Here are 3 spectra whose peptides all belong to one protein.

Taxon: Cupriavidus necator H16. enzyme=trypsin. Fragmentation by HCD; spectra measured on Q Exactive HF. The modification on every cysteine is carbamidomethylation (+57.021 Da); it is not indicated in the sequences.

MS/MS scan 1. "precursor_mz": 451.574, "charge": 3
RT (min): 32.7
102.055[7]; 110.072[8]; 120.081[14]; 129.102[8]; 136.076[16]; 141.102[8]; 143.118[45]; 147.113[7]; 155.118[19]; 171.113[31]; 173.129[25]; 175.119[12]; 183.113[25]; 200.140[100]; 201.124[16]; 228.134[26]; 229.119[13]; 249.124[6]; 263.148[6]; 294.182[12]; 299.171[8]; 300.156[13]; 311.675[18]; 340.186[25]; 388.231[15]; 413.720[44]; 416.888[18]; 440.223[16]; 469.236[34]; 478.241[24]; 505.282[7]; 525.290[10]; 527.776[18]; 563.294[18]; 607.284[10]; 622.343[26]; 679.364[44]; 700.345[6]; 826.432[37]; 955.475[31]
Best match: NLAVEFGPHNVR [confident, 99%]
Annotated peaks: imm(E) at 102.06 | imm(H) at 110.07 | imm(F) at 120.08 | internal AV-28 at 143.12 | internal AV at 171.11 | y1 at 175.12 | a2 at 200.14 | internal VE-28 at 201.12 | b2 at 228.13 | internal VE at 229.12 | y4^2+ at 263.15 | b3 at 299.17 | internal AVE at 300.16 | y5^2+ at 311.68 | y6^2+ at 340.19 | y3 at 388.23 | y7^2+ at 413.72 | y8-18^2+ at 469.24 | y8^2+ at 478.24 | y4 at 525.29 | y9^2+ at 527.78 | y10^2+ at 563.29 | y5 at 622.34 | y6 at 679.36 | y7 at 826.43 | y8 at 955.48

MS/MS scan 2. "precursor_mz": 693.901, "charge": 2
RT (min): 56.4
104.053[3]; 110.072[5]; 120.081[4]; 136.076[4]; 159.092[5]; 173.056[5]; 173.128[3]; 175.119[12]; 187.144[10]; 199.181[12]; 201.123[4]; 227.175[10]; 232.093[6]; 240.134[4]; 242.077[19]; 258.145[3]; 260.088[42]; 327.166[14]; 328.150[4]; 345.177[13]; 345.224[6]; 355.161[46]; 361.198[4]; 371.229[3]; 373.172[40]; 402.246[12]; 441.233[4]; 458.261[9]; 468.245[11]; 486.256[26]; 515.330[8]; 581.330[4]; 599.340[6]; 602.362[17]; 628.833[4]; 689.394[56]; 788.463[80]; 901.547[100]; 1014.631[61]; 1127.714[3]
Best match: DGSIIIVSSIGGLR [confident, 99%]
Annotated peaks: b2 at 173.06 | internal SI-28 at 173.13 | y1 at 175.12 | internal II-28 at 199.18 | internal SI at 201.12 | internal II at 227.18 | a3 at 232.09 | internal GSI-18 at 240.13 | b3-18 at 242.08 | internal GSI at 258.15 | b3 at 260.09 | a4 at 345.18 | y3 at 345.22 | b4-18 at 355.16 | internal GSII at 371.23 | b4 at 373.17 | y4 at 402.25 | a5 at 458.26 | b5-18 at 468.25 | b5 at 486.26 | y5 at 515.33 | b6-18 at 581.33 | b6 at 599.34 | y6 at 602.36 | y7 at 689.39 | y8 at 788.46 | y9 at 901.55 | y10 at 1014.63 | y11 at 1127.71

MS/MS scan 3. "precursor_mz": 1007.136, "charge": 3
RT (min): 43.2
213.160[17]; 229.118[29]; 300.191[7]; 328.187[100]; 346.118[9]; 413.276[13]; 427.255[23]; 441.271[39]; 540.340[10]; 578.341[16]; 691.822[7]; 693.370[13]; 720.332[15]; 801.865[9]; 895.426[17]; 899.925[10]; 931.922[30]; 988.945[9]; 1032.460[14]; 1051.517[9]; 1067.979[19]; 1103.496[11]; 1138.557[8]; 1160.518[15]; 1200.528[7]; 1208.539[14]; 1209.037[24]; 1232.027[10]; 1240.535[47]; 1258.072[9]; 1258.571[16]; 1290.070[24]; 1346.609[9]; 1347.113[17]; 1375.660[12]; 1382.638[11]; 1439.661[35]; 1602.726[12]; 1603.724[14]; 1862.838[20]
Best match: IDVLVCNAASNPYYGPM[+15.9949]SGVSDDQFRK [confident, 99%]
Annotated peaks: internal VL at 213.16 | b2 at 229.12 | a3 at 300.19 | b3 at 328.19 | internal CNA at 346.12 | a4 at 413.28 | internal DVLV at 427.26 | b4 at 441.27 | b5 at 540.34 | y4 at 578.34 | y12^2+ at 691.82 | y5 at 693.37 | y13^2+ at 720.33 | y14^2+ at 801.87 | y7 at 895.43 | y16-64^2+ at 899.93 | y16^2+ at 931.92 | y17^2+ at 988.95 | y18^2+ at 1032.46 | y9 at 1051.52 | y19^2+ at 1067.98 | y20^2+ at 1103.50 | y10 at 1138.56 | y21^2+ at 1160.52 | y22-64^2+ at 1208.54 | y22-64^2+ iso1 at 1209.04 | y22-17^2+ at 1232.03 | y22^2+ at 1240.54 | y23-64^2+ at 1258.07 | y23-64^2+ iso1 at 1258.57 | y23^2+ at 1290.07 | y24^2+ at 1346.61 | y24^2+ iso1 at 1347.11 | y13-64 at 1375.66 | y12 at 1382.64 | y13 at 1439.66 | y14 at 1602.73 | y14 iso1 at 1603.72 | y16 at 1862.84

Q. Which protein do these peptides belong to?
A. Dehydrogenase with different specificities (H16_B1240, Q0K1U4).

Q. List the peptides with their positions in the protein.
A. IDVLVCNAASNPYYGPMSGVSDDQFRK (88-114), DGSIIIVSSIGGLR (139-152), NLAVEFGPHNVR (173-184).

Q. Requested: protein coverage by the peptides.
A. 53 of 254 residues, which is 21%.